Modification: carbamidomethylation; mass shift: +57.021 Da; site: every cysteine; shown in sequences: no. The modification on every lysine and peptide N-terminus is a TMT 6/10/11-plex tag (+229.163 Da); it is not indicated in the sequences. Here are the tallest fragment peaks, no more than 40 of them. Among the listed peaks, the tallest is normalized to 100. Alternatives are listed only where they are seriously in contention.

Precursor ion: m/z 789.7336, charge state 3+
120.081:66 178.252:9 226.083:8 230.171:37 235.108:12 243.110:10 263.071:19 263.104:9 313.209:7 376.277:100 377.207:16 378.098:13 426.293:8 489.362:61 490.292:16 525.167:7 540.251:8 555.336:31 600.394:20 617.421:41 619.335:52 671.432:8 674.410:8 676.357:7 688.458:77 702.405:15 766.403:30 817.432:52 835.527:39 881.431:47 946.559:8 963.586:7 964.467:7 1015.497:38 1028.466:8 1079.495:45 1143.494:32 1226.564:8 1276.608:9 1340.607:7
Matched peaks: y1 at 376.277, y4 at 688.458, imm. F at 120.081, y2 at 489.362, b3 at 619.335, b5-CH4SO at 817.432, b5 at 881.431, b7-CH4SO at 1079.495, y3 at 617.421, y5 at 835.527, whole tag at 230.171, b7 at 1143.494, b3-CH4SO at 555.336, b4 at 766.403, y3-NH3 at 600.394, int. DM[Oxidation] at 263.071, b2 at 490.292, b1 at 377.207, b4-CH4SO at 702.405, int. DM[Oxidation]D at 378.098, int. FD-CO at 235.108, int. NQ at 243.110, int. FD at 263.104, b6 at 1028.466, y6-NH3 at 946.559, b8-CH4SO at 1226.564, b2-CH4SO at 426.293, y4-NH3 at 671.432, b6-CH4SO at 964.467, b9-CH4SO at 1340.607, y6 at 963.586, int. FDM[Oxidation]D at 525.167
Peptide: M[Oxidation]LEFDM[Oxidation]DFNQFAQIK [99%]
Molecular formula: C101[13C]8H165N21[15N]2O31S2
Calculated mass: 2366.1692 Da
Share of listed intensity explained: 91%
Bond coverage: 13 of 14
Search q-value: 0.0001
Protein's organism: Desulfitobacterium hafniense
Measured neutral mass: 2366.179 Da
Residues whose order the peaks leave open: F8-N9

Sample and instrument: The analysed material came from Desulfitobacterium hafniense DCB-2. Recorded for this sample: strain: DCB-2; material: cells; extract: OFF-Gel peptide fraction; fraction: 01. Digestion of the proteins employed trypsin. Instrument: Orbitrap Fusion Lumos; fragmentation: HCD.